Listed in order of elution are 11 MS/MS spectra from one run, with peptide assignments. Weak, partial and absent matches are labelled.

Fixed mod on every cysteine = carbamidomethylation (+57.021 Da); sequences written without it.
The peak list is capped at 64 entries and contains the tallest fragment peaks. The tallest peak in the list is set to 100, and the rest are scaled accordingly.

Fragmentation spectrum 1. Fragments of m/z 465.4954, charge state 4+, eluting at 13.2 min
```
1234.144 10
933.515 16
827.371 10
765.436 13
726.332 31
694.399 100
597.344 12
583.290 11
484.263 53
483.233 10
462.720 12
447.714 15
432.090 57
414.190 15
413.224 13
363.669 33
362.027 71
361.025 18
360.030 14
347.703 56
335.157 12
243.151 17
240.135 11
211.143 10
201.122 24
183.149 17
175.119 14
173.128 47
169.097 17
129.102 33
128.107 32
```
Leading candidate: VTGPYRHDPAAPIAHTR
Assignment confidence: very strong
Taxon: Caulobacter vibrioides; Order not shown by the fragments: V1-T2, G3-D8, P9-A10, H15-T16
Labelled peaks:
169.097: internal PA
173.128: a_2
175.119: y_1
183.149: internal PI-CO
201.122: b_2
211.143: internal PI
240.135: b_3-H2O
347.703: y_6^2
413.224: y_3
484.263: y_4
583.290: b_11^2
597.344: y_5
694.399: y_6
765.436: y_7
933.515: y_9

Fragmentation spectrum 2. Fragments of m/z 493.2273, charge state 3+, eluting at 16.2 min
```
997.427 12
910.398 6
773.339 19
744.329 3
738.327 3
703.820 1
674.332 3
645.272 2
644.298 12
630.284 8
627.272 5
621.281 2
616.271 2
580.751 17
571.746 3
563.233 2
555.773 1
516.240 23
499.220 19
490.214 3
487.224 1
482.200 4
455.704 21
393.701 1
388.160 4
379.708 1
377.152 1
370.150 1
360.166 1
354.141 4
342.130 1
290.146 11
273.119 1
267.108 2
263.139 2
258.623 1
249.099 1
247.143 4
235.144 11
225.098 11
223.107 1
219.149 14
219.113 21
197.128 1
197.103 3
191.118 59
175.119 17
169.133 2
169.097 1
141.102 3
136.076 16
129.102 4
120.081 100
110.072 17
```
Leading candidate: AFVYSHEQPEDR
Assignment confidence: very strong
Taxon: Caulobacter vibrioides; Order not shown by the fragments: P9-E10
Labelled peaks:
110.072: Imm-H
120.081: Imm-F
136.076: Imm-Y
175.119: y_1
191.118: a_2
197.103: internal SH-CO
219.113: b_2
219.149: internal FV-CO
225.098: internal SH
235.144: internal VY-CO
247.143: internal FV
249.099: internal HE-H2O
258.623: y_4^2
263.139: internal VY
267.108: internal HE
273.119: y_2-NH3
290.146: y_2
342.130: internal PED
354.141: internal SHE
370.150: internal YSH-H2O
388.160: internal YSH
455.704: y_7^2
482.200: internal SHEQ
487.224: precursor-H2O^3
490.214: y_8-H2O^2
499.220: y_8^2
516.240: y_4
571.746: y_9-H2O^2
580.751: y_9^2
621.281: y_10-H2O^2
627.272: y_5-NH3
630.284: y_10^2
644.298: y_5
703.820: y_11^2
773.339: y_6
910.398: y_7
997.427: y_8

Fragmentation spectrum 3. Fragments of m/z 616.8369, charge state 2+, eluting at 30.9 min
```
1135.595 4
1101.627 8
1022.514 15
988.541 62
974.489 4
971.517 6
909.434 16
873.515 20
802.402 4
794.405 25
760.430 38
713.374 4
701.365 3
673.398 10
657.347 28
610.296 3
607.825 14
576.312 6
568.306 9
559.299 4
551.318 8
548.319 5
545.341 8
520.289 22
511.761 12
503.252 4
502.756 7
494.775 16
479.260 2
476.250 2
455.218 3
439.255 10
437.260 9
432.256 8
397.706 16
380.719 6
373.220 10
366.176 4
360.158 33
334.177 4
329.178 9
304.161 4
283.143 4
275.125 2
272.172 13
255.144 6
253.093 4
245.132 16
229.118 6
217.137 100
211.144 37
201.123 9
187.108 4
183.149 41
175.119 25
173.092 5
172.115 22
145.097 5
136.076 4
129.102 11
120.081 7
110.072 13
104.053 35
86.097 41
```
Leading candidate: MIDLSQIKER
Assignment confidence: very strong
Taxon: Caulobacter vibrioides; Order not shown by the fragments: none
Labelled peaks:
86.097: Imm-L/I
104.053: Imm-M
175.119: y_1
201.123: internal LS
217.137: a_2
229.118: internal ID
245.132: b_2
304.161: y_2
360.158: b_3
380.719: y_6^2
432.256: y_3
437.260: y_7^2
494.775: y_8^2
545.341: y_4
551.318: y_9^2
673.398: y_5
760.430: y_6
873.515: y_7
971.517: y_8-NH3
988.541: y_8
1101.627: y_9

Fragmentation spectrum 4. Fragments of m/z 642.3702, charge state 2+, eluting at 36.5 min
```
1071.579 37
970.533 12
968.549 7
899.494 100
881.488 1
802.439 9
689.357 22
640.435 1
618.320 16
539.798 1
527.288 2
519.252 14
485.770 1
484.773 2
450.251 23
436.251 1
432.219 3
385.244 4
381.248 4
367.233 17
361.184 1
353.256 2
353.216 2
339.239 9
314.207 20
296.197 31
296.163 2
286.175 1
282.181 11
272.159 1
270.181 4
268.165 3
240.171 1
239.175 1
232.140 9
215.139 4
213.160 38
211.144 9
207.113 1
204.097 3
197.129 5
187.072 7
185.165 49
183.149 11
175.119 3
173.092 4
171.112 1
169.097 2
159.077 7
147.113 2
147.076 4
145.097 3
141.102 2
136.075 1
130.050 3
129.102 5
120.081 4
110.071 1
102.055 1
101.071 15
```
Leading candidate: VLTAPLAVSAEGR
Assignment confidence: very strong
Taxon: Caulobacter vibrioides; Order not shown by the fragments: V1-L2
Labelled peaks:
102.055: Imm-E
141.102: internal AP-CO
145.097: internal TA-CO
159.077: internal SA
169.097: internal AP
171.112: internal AV
173.092: internal TA
175.119: y_1
183.149: internal PL-CO
185.165: a_2
187.072: internal EG
197.129: internal LT-H2O
211.144: internal PL
213.160: b_2
215.139: internal LT
232.140: y_2
268.165: internal LTA-H2O
282.181: internal APL
286.175: internal LTA
296.197: b_3-H2O
314.207: b_3
353.216: internal APLA
361.184: y_3
367.233: b_4-H2O
381.248: internal PLAV
385.244: b_4
432.219: y_4
450.251: y_9^2
485.770: y_10^2
519.252: y_5
527.288: y_11-H2O^2
618.320: y_6
689.357: y_7
802.439: y_8
881.488: y_9-H2O
899.494: y_9
970.533: y_10
1071.579: y_11

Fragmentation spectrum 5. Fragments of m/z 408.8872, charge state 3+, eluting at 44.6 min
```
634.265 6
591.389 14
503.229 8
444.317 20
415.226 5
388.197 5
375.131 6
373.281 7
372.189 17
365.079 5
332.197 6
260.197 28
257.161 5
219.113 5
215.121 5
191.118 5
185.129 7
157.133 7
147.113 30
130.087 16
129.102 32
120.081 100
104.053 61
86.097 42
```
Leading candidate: KQDMMFAILK
Assignment confidence: very strong
Taxon: Caulobacter vibrioides; Order not shown by the fragments: K1-Q2
Labelled peaks:
86.097: Imm-L/I
104.053: Imm-M
120.081: b_2-H2O^2
129.102: y_1-H2O
130.087: y_1-NH3
147.113: y_1
157.133: internal AI-CO
185.129: internal AI
191.118: internal FA-CO
219.113: internal FA
257.161: b_2
260.197: y_2
332.197: internal FAI
372.189: b_3
373.281: y_3
375.131: internal QDM
444.317: y_4
503.229: b_4
591.389: y_5
634.265: b_5

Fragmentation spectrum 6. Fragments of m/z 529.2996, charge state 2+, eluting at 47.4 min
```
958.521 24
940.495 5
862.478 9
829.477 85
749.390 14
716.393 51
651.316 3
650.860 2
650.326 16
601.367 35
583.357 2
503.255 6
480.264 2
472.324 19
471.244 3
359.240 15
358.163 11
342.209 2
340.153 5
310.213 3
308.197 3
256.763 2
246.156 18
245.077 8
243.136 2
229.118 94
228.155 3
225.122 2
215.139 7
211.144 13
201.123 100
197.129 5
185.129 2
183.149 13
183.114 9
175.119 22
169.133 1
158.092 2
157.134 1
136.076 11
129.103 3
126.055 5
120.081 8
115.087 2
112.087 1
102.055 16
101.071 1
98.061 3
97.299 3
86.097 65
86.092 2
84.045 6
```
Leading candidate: VELDELLAR
Assignment confidence: very strong
Taxon: Caulobacter vibrioides; Order not shown by the fragments: none
Labelled peaks:
84.045: Imm-E-H2O
86.097: Imm-L/I
102.055: Imm-E
112.087: Imm-R-NH3
157.134: internal LA-CO
158.092: y_1-NH3
175.119: y_1
185.129: internal LA
201.123: a_2
228.155: y_4-NH3^2
229.118: b_2
245.077: internal DE
246.156: y_2
340.153: internal ELD-H2O
358.163: internal ELD
359.240: y_3
471.244: internal LDEL
472.324: y_4
583.357: y_5-H2O
601.367: y_5
716.393: y_6
829.477: y_7
958.521: y_8

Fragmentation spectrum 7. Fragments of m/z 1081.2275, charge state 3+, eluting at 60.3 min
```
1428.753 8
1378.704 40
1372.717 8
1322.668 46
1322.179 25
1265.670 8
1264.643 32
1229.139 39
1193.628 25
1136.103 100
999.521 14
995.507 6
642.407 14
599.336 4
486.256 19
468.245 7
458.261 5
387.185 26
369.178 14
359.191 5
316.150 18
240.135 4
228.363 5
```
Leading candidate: AVSEVLDAADPIAGEYTLEVSSPGIDRPLTR
Assignment confidence: strong
Taxon: Caulobacter vibrioides; Order not shown by the fragments: A1-E4, P11-A13, G14-D26, P28-R31
Labelled peaks:
240.135: b_3-H2O
316.150: internal VSE
359.191: a_4
369.178: b_4-H2O
387.185: b_4
458.261: a_5
468.245: b_5-H2O
486.256: b_5
599.336: b_6
642.407: y_5
995.507: y_18^2
1136.103: y_21^2
1193.628: y_22^2
1229.139: y_23^2
1264.643: y_24^2
1322.179: y_25^2
1378.704: b_27^2

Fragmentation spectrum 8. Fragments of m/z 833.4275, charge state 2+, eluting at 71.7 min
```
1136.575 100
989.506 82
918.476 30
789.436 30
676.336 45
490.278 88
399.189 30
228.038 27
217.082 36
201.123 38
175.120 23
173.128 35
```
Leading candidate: SISEIFAELGEPAFR
Assignment confidence: very strong
Taxon: Caulobacter vibrioides; Order not shown by the fragments: S1-I2, S3-I5, G10-E11, P12-F14
Labelled peaks:
173.128: a_2
175.120: y_1
201.123: b_2
217.082: internal SE
399.189: b_4-H2O
490.278: y_4
676.336: y_6
789.436: y_7
918.476: y_8
989.506: y_9
1136.575: y_10

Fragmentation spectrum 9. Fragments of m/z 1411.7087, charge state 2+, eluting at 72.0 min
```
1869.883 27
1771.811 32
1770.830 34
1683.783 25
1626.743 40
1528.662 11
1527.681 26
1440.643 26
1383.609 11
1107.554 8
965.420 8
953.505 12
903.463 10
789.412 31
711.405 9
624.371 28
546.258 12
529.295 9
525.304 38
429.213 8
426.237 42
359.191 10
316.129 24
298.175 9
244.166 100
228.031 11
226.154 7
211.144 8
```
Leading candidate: EWLPLSQVVSGPTGYTGFNPYAVDPK
Assignment confidence: strong
Taxon: Caulobacter vibrioides; Order not shown by the fragments: E1-W2, P4-V8, G11-T16, G17-F18, P20-Y21, A22-V23, P25-K26
Labelled peaks:
211.144: internal LP
226.154: y_2-H2O
244.166: y_2
298.175: internal PLS
316.129: b_2
359.191: y_3
426.237: internal PLSQ
429.213: b_3
525.304: internal PLSQV
529.295: y_5
546.258: internal PYAVD
624.371: internal PLSQVV
789.412: y_7
903.463: y_8
953.505: b_8
1107.554: y_10
1683.783: y_16
1770.830: y_17
1869.883: y_18

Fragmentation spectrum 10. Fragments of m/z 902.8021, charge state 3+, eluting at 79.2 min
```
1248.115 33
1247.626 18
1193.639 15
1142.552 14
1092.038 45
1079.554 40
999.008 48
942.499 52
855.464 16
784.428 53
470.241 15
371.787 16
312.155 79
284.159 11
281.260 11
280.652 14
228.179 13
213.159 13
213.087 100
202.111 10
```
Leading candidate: VLPDVWSFEAEQILHSAPLNGLDR
Assignment confidence: strong
Taxon: Caulobacter vibrioides; Order not shown by the fragments: V1-L2, P3-V5, S7-L14, P18-R24
Labelled peaks:
213.087: internal PD
213.159: b_2
312.155: internal PDV
784.428: y_7
855.464: y_8
942.499: y_9
999.008: y_18^2
1079.554: y_10
1092.038: y_19^2
1247.626: y_22^2

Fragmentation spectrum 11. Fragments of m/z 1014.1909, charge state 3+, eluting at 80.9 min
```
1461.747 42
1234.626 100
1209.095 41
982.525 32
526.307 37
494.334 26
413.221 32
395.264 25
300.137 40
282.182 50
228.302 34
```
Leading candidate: MPALLVLDEPNASLDQVGEVALMEAMKR
Assignment confidence: weak
Labelled peaks:
282.182: internal PAL
300.137: b_3
395.264: internal PALL
413.221: b_4
494.334: internal PALLV
526.307: b_5
982.525: b_9
1234.626: y_11
1461.747: y_13

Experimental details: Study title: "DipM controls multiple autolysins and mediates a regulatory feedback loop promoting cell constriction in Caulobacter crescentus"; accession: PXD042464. Taxonomy: Caulobacter vibrioides. The study maps protein interaction partners of the cell-division regulator DipM and its autolysin targets in Caulobacter crescentus by crosslinking co-immunoprecipitation and mass spectrometry. These runs belong to the SdpA-FLAG bait experiment, in which the FLAG-tagged lytic transglycosylase SdpA is compared with an untagged SdpA control strain. Recorded for this sample: strain: NA1000 derivative; material: cells; extract: anti-FLAG co-immunoprecipitation after formaldehyde crosslinking. The digesting enzyme was trypsin. Instrument = Q Exactive Plus; fragmentation = HCD.